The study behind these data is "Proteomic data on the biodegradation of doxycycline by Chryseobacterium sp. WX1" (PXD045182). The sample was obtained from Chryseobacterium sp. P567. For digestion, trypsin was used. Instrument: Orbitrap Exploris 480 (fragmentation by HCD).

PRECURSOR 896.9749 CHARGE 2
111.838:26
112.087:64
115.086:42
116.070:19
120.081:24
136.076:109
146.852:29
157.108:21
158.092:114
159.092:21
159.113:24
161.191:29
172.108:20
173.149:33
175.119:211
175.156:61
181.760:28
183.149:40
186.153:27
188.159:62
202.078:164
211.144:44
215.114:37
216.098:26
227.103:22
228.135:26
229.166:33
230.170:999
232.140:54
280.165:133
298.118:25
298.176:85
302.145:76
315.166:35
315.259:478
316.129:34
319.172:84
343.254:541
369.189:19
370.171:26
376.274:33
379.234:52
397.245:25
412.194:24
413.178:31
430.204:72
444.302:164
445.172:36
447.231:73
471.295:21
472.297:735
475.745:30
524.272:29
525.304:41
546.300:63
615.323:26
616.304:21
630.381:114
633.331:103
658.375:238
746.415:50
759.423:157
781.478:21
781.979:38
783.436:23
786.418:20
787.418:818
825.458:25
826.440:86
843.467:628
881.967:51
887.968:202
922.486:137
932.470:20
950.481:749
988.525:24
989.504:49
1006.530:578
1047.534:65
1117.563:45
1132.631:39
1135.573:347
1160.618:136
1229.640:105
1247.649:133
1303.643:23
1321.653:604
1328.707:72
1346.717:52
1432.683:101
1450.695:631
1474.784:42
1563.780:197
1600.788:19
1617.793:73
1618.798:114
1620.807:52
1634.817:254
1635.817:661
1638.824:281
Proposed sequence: [TMT6plex]-IEWEYPLSVQSGR (near certain, 99%)
Molecular formula: C79[13C]4H126N19[15N]O24; Theoretical neutral mass: 1791.9358 Da; Precursor mass error: -0.3 ppm; Explained intensity: 80%; Precursor neutral mass: 1791.935 Da; Residues whose order the peaks leave open: none
Fragment annotation:
175.119  y1+
232.140  y2+
319.172  y3+
447.231  y4+
546.300  y5+
633.331  y6+
746.415  y7+
843.467  y8+
1006.530  y9+
1135.573  y10+
1321.653  y11+
1450.695  y12+
343.254  b1+
472.297  b2+
658.375  b3+
787.418  b4+
950.481  b5+
1047.534  b6+
1160.618  b7+
1247.649  b8+
1346.717  b9+
1474.784  b10+
157.108  y1-H2O+
158.092  y1-NH3+
215.114  y2-NH3+
302.145  y3-NH3+
430.204  y4-NH3+
615.323  y6-H2O+
616.304  y6-NH3+
825.458  y8-H2O+
826.440  y8-NH3+
988.525  y9-H2O+
989.504  y9-NH3+
1117.563  y10-H2O+
1303.643  y11-H2O+
1432.683  y12-H2O+
932.470  b5-H2O+
1229.640  b8-H2O+
1328.707  b9-H2O+
315.259  a1+
444.302  a2+
630.381  a3+
759.423  a4+
922.486  a5+
1132.631  a7+
887.968  p-H2O++
183.149  int. PL-CO
211.144  int. PL
216.098  int. QS
228.135  int. VQ
280.165  int. PLS-H2O
298.118  int. EW-H2O
298.176  int. PLS
315.166  int. SVQ
316.129  int. EW
397.245  int. PLSV
445.172  int. EWE
525.304  int. PLSVQ
112.087  immonium R-NH3
136.076  immonium Y
159.092  immonium W
230.170  intact tag